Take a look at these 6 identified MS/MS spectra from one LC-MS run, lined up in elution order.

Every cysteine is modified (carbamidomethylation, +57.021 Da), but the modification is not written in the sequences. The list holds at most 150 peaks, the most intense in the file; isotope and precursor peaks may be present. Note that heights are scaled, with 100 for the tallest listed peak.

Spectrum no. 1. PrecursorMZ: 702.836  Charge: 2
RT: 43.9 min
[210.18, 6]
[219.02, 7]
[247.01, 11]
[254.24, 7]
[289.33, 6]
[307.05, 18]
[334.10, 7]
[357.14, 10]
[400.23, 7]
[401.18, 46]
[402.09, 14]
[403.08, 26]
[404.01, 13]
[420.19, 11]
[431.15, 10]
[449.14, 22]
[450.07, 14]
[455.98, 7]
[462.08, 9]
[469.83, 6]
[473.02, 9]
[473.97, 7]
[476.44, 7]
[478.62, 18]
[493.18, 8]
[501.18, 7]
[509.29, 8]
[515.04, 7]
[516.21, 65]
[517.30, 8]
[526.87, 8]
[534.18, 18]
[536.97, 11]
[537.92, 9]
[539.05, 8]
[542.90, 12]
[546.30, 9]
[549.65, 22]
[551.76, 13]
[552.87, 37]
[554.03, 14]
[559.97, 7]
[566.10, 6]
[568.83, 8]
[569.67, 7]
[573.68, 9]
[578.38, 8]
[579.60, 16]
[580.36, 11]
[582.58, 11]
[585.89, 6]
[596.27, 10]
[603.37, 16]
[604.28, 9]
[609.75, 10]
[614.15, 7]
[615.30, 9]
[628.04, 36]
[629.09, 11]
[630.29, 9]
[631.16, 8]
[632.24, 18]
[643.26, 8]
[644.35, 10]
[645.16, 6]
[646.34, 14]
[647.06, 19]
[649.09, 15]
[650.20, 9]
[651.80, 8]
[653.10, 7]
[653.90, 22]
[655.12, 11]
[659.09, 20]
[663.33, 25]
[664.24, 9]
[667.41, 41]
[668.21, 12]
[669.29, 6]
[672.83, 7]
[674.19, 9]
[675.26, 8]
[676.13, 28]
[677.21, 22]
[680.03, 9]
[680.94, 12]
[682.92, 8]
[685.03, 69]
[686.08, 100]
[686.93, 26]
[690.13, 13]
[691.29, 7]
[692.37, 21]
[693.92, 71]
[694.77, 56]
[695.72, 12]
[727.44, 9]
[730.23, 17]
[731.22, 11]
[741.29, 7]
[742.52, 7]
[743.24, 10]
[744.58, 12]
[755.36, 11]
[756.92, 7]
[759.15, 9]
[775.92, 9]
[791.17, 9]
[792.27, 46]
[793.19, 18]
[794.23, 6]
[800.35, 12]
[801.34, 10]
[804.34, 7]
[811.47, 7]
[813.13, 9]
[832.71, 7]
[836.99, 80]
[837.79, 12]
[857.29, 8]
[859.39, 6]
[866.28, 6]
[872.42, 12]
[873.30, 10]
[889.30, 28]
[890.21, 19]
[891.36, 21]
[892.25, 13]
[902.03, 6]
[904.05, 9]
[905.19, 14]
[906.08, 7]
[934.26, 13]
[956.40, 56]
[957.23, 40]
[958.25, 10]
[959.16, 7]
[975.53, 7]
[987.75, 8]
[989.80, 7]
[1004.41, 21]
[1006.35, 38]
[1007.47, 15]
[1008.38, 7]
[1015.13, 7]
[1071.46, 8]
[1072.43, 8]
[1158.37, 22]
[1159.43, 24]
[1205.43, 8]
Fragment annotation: 401.18: y3 | 516.21: y4 | 730.23: y6 | 859.39: y7 | 956.40: y8 | 1071.46: y9 | 1158.37: y10 | 247.01: b2 | 334.10: b3 | 449.14: b4 | 546.30: b5 | 889.30: b8 | 1004.41: b9 | 431.15: b4-H2O | 219.02: a2 | 693.92: precursor-H2O++ | 402.09: y3 iso1 | 517.30: y4 iso1 | 731.22: y6 iso1 | 890.21: b8 iso1 | 957.23: y8 iso1
Proposed peptide: VFSDPETLDPER (confidence 99%)
Elemental formula: C61H93N15O23
Bonds covered: 7 of 11
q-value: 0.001

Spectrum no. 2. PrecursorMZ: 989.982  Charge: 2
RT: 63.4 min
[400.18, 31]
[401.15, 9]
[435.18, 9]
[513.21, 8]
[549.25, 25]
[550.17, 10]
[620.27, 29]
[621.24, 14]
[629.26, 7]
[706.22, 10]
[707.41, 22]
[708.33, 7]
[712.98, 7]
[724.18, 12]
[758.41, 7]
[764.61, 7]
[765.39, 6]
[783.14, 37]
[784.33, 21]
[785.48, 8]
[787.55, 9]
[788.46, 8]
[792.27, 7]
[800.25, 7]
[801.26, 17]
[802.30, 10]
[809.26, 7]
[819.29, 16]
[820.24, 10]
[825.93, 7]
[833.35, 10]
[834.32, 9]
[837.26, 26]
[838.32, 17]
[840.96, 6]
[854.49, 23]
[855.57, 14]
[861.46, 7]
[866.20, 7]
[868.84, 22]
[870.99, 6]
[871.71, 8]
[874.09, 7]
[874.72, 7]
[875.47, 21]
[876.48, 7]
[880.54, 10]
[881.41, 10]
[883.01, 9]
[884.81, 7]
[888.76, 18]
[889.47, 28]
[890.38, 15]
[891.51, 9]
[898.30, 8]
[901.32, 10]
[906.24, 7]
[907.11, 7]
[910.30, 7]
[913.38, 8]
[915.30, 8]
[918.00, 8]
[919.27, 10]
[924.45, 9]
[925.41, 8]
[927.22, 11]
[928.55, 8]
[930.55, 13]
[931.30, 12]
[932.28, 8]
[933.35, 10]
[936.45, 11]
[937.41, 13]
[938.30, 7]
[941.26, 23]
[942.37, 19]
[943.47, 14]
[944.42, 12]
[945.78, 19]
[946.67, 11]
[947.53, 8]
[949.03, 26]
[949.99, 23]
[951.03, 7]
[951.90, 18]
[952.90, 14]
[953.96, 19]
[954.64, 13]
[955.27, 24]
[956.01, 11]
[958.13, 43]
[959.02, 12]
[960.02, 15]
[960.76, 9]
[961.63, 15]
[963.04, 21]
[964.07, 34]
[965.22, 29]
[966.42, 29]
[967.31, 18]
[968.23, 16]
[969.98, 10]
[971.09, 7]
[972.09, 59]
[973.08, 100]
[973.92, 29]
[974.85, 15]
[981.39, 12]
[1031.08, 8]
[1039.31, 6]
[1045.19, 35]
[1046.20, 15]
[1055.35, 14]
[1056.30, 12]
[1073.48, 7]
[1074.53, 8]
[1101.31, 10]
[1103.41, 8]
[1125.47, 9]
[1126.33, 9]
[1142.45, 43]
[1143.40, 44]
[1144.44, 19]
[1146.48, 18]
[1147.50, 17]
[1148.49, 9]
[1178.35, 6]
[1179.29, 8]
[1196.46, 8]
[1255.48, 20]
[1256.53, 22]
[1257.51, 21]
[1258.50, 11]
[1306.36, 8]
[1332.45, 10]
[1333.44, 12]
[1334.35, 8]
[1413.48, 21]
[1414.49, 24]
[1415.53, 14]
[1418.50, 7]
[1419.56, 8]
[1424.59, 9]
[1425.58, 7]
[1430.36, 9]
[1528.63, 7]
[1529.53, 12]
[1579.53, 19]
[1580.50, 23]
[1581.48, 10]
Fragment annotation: 435.18: y3 | 549.25: y4 | 620.27: y5 | 783.14: y6 | 941.26: y8 | 1055.35: y9 | 1142.45: y10 | 1255.48: y11 | 933.35: y17++ | 724.18: b7 | 837.26: b8 | 1196.46: b12 | 706.22: b7-H2O | 819.29: b8-H2O | 906.24: b9-H2O | 1178.35: b12-H2O | 1413.48: b14-NH3 | 809.26: a8 | 854.49: y7 or y15++ | 1125.47: b11 or y10-NH3 | 550.17: y4 iso1 | 621.24: y5 iso1 | 784.33: y6 iso1 | 820.24: b8-H2O iso1 | 838.32: b8 iso1 | 1056.30: y9 iso1
Proposed peptide: IASSDSYISNSAYANFLR (confidence 99%)
Elemental formula: C87H131N23O30
Bonds covered: 9 of 17
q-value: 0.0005

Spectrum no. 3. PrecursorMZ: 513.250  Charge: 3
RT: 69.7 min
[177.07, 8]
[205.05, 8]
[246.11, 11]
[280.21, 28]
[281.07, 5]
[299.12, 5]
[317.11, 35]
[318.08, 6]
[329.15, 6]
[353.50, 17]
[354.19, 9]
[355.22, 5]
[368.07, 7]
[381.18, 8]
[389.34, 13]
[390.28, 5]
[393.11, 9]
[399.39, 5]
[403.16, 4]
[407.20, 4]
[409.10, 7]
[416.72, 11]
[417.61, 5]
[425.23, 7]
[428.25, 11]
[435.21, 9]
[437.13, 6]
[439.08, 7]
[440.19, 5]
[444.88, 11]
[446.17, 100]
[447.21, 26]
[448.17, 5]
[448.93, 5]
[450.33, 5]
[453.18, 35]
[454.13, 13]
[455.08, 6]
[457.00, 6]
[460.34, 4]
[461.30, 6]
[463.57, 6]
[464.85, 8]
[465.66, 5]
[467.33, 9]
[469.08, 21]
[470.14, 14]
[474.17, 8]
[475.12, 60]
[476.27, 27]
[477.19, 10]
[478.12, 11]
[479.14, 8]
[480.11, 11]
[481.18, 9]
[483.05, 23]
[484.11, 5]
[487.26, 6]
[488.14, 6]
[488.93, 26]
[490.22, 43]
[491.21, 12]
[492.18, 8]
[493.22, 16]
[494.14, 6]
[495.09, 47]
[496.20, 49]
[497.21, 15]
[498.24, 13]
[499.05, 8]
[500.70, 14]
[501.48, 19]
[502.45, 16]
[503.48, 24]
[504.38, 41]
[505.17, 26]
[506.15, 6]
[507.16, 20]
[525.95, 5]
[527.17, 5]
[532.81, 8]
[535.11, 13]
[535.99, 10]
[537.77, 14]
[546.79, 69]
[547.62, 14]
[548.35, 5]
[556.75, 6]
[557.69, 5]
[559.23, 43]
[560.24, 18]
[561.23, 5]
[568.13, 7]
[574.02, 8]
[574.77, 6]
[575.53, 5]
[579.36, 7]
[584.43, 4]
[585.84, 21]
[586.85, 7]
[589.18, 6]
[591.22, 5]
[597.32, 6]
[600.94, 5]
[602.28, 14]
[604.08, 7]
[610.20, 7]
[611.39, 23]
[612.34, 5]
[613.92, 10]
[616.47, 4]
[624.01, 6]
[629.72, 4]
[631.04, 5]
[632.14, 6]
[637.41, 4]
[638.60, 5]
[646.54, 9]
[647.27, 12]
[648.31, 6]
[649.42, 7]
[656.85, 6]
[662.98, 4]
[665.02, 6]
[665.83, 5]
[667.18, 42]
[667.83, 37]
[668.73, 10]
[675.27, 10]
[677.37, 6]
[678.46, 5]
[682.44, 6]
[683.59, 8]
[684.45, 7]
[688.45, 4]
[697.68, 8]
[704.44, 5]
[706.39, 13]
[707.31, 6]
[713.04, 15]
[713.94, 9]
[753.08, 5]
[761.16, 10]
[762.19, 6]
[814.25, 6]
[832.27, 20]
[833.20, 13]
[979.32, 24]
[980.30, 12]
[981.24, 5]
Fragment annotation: 246.11: y2 | 317.11: y3 | 446.17: y4 | 559.23: y5 | 280.21: y5++ | 706.39: y6 | 389.34: y7++ | 535.11: y9++ | 585.84: y10++ | 667.18: y11++ | 205.05: b2 | 368.07: b3 | 469.08: b4 | 632.14: b5 | 761.16: b6 | 832.27: b7 | 416.72: b7++ | 979.32: b8 | 490.22: b8++ | 546.79: b9++ | 611.39: b10++ | 177.07: a2 | 447.21: y4 iso1 | 560.24: y5 iso1 | 707.31: y6 iso1 | 762.19: b6 iso1 | 833.20: b7 iso1 | 980.30: b8 iso1
Proposed peptide: GFYTYEAFIEAAR (confidence 99%)
Elemental formula: C73H100N16O21
Bonds covered: 10 of 12
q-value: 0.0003

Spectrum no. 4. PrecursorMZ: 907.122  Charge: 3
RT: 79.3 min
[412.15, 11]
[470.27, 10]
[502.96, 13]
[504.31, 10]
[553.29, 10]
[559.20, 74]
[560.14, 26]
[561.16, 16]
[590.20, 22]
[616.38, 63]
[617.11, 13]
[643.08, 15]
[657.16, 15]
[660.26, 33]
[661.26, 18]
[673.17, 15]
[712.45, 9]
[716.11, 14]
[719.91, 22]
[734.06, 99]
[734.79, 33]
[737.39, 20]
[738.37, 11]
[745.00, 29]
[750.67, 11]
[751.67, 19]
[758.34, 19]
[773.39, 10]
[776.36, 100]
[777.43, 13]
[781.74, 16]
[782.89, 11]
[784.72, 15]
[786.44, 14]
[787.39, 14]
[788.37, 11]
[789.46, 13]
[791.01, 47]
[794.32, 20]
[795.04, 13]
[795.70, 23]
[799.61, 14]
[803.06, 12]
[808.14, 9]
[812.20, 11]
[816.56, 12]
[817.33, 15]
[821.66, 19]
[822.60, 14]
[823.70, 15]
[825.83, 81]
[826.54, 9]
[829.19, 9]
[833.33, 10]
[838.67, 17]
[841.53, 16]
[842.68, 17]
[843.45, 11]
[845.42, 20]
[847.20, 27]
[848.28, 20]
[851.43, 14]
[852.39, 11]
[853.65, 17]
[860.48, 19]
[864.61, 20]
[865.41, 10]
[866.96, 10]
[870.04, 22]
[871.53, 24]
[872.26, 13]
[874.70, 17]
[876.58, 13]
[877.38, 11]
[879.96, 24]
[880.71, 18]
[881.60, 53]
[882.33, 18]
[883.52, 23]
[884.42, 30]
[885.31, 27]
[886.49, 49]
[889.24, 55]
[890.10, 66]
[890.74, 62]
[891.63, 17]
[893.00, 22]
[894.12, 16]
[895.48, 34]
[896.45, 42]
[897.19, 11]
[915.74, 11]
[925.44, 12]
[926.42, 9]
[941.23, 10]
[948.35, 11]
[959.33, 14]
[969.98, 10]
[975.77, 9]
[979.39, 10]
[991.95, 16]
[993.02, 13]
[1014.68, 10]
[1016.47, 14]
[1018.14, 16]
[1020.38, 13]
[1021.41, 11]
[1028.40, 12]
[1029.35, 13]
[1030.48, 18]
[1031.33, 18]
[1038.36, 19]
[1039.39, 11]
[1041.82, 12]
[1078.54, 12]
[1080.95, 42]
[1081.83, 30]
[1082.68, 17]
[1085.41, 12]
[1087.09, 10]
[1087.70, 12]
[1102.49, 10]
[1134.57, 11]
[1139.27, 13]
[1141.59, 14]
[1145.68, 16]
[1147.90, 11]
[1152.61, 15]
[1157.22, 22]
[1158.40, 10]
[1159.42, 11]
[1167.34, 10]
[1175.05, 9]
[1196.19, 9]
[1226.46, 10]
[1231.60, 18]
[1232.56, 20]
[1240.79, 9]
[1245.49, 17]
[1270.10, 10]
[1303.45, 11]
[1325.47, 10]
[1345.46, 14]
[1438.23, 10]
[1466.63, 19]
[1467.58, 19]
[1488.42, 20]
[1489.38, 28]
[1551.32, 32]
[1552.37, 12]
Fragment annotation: 559.20: y5 | 660.26: y6 | 773.39: y7 | 1134.57: y10 | 1231.60: y11 | 616.38: y11++ | 791.01: y14++ | 841.53: y15++ | 991.95: y17++ | 412.15: b4 | 737.39: b7 | 745.00: b13++ | 1030.48: b18++ | 1080.95: b19++ | 560.14: y5 iso1 | 661.26: y6 iso1 | 738.37: b7 iso1
Proposed peptide: QVLAPEVDWTYGEPTEMLTPITTK (confidence 90%)
Elemental formula: C123H191N27O40S
Bonds covered: 9 of 23
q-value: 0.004

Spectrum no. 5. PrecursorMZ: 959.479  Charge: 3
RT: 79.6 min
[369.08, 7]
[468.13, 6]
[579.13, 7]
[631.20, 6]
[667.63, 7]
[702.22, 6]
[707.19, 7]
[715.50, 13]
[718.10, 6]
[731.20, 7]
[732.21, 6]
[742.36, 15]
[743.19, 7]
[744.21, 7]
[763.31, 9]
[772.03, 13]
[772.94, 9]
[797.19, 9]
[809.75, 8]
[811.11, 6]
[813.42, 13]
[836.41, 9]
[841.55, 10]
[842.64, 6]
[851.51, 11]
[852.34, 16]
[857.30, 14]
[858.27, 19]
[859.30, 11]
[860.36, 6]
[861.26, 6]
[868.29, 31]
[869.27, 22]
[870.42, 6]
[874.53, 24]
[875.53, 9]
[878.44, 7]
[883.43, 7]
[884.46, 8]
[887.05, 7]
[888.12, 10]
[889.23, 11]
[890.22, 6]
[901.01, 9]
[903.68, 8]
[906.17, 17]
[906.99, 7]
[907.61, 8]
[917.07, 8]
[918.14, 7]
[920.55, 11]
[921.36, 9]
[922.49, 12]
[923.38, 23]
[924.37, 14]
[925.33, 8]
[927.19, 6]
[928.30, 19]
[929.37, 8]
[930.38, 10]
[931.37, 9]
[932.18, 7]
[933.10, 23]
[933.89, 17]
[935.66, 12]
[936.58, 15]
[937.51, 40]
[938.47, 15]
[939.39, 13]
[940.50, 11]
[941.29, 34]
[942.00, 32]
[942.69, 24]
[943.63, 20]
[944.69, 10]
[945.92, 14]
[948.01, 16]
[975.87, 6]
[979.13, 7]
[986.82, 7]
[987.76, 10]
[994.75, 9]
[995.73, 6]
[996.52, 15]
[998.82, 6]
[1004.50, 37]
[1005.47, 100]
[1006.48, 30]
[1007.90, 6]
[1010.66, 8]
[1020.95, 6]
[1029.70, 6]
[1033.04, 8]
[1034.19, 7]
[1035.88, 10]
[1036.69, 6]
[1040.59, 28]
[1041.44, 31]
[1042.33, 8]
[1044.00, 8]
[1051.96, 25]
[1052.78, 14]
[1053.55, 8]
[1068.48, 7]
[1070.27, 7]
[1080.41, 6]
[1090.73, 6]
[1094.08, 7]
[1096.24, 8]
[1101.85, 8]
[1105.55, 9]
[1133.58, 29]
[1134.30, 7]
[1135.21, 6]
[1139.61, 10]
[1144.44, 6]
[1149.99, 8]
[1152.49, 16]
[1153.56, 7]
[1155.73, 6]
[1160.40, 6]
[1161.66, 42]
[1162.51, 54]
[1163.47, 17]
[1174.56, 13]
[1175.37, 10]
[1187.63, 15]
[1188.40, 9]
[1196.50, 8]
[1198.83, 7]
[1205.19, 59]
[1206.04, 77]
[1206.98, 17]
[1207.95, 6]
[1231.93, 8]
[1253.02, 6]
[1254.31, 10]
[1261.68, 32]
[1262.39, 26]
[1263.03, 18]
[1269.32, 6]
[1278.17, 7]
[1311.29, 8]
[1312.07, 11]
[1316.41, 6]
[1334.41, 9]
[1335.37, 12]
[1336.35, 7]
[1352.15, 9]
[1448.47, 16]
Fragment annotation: 742.36: y5 | 857.30: y6 | 1004.50: y7 | 1174.56: y9 | 1334.41: y10 | 1040.59: y18++ | 1161.66: y21++ | 1205.19: y22++ | 1261.68: y23++ | 1311.29: y24++ | 868.29: b10 | 715.50: b16++ | 772.03: b17++ | 1010.66: b21++ | 851.51: b10-NH3 | 743.19: y5 iso1 | 869.27: b10 iso1 | 1175.37: y9 iso1
Proposed peptide: VGVVLSGGQAPGGHNVICGIFDYFQER (confidence 99%)
Elemental formula: C128H194N36O38S
Bonds covered: 12 of 26
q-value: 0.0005

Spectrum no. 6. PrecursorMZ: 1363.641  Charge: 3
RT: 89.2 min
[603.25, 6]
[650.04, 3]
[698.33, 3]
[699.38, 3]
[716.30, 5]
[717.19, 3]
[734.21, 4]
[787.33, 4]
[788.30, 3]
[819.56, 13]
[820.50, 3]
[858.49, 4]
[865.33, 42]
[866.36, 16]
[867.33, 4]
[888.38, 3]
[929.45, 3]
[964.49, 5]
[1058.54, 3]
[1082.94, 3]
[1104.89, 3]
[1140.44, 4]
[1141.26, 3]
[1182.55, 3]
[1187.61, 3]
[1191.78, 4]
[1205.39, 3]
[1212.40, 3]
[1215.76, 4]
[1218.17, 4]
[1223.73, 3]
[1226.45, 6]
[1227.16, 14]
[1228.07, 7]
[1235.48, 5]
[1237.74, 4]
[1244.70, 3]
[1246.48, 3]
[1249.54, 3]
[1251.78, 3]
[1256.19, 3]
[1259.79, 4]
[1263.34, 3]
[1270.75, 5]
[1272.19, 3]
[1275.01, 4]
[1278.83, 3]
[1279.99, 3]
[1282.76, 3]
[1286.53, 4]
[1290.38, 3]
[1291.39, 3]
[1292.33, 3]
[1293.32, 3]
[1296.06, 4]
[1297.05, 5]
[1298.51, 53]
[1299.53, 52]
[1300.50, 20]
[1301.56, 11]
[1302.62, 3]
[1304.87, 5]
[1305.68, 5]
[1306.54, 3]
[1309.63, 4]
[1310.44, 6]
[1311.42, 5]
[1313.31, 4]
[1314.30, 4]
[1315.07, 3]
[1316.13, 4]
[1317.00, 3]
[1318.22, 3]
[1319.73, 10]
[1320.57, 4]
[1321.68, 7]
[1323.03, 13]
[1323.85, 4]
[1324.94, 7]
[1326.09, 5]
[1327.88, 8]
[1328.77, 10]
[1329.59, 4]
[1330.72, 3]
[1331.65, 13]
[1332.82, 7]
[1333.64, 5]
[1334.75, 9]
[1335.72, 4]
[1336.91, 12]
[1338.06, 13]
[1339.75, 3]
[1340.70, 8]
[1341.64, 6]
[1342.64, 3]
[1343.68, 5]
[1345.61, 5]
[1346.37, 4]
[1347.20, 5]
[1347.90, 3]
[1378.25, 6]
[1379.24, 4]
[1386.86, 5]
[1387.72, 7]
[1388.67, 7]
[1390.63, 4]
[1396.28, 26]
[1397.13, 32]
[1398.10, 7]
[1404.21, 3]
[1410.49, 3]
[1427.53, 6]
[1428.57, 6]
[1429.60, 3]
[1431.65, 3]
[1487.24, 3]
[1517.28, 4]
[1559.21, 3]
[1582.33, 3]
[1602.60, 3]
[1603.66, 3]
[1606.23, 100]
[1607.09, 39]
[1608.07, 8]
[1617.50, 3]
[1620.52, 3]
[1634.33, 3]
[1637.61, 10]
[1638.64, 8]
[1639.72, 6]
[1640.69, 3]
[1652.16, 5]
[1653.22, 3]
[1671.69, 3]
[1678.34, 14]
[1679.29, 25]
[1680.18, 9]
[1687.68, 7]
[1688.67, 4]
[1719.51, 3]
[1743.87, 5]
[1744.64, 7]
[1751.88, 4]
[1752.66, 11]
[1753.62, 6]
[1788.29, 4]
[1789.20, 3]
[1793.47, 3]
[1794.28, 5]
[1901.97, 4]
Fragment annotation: 603.25: y5 | 787.33: y7 | 929.45: y9 | 1298.51: y13 | 1637.61: y16 | 819.56: y16++ | 1752.66: y17 | 734.21: b8 | 1617.50: b15 | 1331.65: b24++ | 1396.28: b25++ | 1323.03: b24-NH3++ or b24-H2O++ | 1678.34: y30++ or b32-H2O++ | 1299.53: y13 iso1 | 1638.64: y16 iso1 | 1753.62: y17 iso1
Proposed peptide: AATSGQAFPQCVFDHWDMLSSDPLEPGSQAAAIVTDIR (confidence 90%)
Elemental formula: C178H270N48O59S2
Bonds covered: 9 of 37
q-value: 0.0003

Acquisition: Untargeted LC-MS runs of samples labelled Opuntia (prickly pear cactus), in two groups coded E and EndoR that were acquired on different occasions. Digest: trypsin. The technique used to fragment the peptides was CID. Low-resolution MS/MS; allow 0.5 m/z on fragment masses.